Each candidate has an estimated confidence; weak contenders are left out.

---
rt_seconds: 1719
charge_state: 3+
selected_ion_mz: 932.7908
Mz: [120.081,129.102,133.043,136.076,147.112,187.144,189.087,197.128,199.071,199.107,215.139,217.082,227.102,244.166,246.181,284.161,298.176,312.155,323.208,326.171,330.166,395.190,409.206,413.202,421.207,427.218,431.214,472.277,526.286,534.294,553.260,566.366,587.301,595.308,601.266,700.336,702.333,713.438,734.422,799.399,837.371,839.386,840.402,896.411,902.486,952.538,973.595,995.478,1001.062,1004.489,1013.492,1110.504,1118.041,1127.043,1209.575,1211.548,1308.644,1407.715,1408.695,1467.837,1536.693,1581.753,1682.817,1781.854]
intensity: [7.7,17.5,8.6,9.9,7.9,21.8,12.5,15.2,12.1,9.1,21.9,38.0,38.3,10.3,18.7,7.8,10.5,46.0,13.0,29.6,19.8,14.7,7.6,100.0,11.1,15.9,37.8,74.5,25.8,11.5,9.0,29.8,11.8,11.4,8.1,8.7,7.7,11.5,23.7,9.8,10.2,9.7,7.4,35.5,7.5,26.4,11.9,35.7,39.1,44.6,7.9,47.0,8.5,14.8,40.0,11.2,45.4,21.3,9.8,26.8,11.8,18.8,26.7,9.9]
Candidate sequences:
1) DTLTISGTPEVTC[+71.0371]VVVDVGHDDPEVK	90%
Modifications: propionamide on C13 | Chemical formula: C119H194N30O45S | Precursor mass error: -1.0 ppm | Bond coverage: 20 of 25 | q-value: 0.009 | Order taken from the database: D1-T2, S6-T8, P9-E10, P23-E24
Peak annotations: 413.202 -> b4-H2O | 472.277 -> y4 | 1110.504 -> y10 | 312.155 -> b3-H2O | 1308.644 -> y12 | 1004.489 -> y18 2+ | 1209.575 -> y11 | 227.102 -> int(PE) | 217.082 -> b2 | 431.214 -> b4 | 995.478 -> y9 | 896.411 -> y8 | 326.171 -> int(PEV) | 1682.817 -> y15 | 526.286 -> b5-H2O | 215.139 -> int(TL) | 187.144 -> int(TL-CO) | 1407.715 -> y13 | 330.166 -> b3 | 1581.753 -> y14 | 246.181 -> y2 | 129.102 -> y1-H2O | 427.218 -> int(TPEV) | 197.128 -> int(TL-H2O) | 1127.043 -> y21 2+ | 189.087 -> a2 | 199.071 -> b2-H2O | 587.301 -> y5 | 1781.854 -> y16 | 839.386 -> y7 | 199.107 -> int(TP) | 700.336 -> int(PEVTC[+71.0371]V) | 1118.041 -> y21-H2O 2+ | 601.266 -> int(PEVTC[+71.0371]) | 147.112 -> y1 | 702.333 -> y6

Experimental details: Protein cleavage by trypsin. Instrument used: Orbitrap Exploris 480.